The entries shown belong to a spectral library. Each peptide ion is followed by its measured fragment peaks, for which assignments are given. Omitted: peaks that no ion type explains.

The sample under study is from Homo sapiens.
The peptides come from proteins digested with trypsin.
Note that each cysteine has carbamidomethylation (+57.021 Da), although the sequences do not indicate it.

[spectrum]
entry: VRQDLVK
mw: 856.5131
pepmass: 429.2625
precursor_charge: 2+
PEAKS
239.150 (5)[b2-NH3] 246.181 (3)[y2] 250.132 (3)[b4 2+] 359.267 (3)[y3] 367.208 (3)[b3-NH3]
400.196 (4)[int RQD] 482.231 (8)[b4-NH3] 499.261 (100)[b4] 584.346 (13)[y5-H2O] 595.320 (6)[b5-NH3]
612.345 (96)[b5] 683.421 (26)[a6] 711.411 (31)[b6] 741.425 (4)[y6-NH3] 758.456 (2)[y6]
Match probability: 0.85

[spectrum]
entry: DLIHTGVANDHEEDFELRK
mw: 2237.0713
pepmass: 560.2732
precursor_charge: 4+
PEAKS
416.300 (100)[y3] 474.978 (36)[y16 4+] 503.244 (21)[y17 4+] 511.180 (26)[int DHEE] 528.306 (24)[y4-NH3]
545.342 (95)[y4] 556.024 (40)[precursor-NH3 4+] 587.282 (52)[b11 2+] 601.790 (75)[y9 2+] 619.328 (22)[b6-H2O]
632.967 (83)[y16 3+] 637.326 (72)[b6] 692.409 (55)[y5] 736.397 (35)[b7] 751.849 (46)[y12 2+]
752.351 (48)[y12 2+ isotope] 807.448 (38)[b8] 871.405 (39)[y15-H2O 2+]
Match probability: 0.99